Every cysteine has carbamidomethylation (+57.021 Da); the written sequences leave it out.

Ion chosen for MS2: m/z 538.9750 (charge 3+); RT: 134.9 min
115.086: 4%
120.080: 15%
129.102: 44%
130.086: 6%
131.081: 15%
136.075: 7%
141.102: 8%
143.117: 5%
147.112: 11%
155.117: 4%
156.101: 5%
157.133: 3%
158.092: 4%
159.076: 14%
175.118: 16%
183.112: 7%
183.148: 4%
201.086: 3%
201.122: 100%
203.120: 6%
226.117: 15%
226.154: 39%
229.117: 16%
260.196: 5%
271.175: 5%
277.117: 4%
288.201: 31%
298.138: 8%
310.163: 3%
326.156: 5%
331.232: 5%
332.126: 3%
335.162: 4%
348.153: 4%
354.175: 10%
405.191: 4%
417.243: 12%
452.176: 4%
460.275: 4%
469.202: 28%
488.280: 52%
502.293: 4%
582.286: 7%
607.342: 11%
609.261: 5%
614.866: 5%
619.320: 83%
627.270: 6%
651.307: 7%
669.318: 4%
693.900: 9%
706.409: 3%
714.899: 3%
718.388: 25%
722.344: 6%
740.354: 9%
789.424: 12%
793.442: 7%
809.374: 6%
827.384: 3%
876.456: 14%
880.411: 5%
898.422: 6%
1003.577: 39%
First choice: DLSAPKPLSVFEALK, secure, 99%
Mods: none; Cleavages seen: 10 of 14; From protein: Desmoplakin b (LOC115591463, A0A671W225); Protein's organism: Sparus aurata; Neutral mass: 1613.903 Da; Stretches of unproven order: D1-L2, S3-A4, P5-K6, P7-L8
Identified fragments:
120.080 → F immonium
129.102 → y(1)-H2O+
130.086 → y(1)-NH3+
147.112 → y(1)+
201.122 → a(2)+
229.117 → b(2)+
260.196 → y(2)+
298.138 → b(3)-H2O+
331.232 → y(3)+
348.153 → int(FEA)
460.275 → y(4)+
502.293 → y(9)++
607.342 → y(5)+
614.866 → y(11)++
693.900 → y(13)++
706.409 → y(6)+
793.442 → y(7)+
1003.577 → y(9)+

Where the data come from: Species of origin: Sparus aurata. Sample details: material: skin mucus; treatment: hypoxia. The peptides result from digestion with trypsin. Tandem mass spectra were obtained on Q Exactive.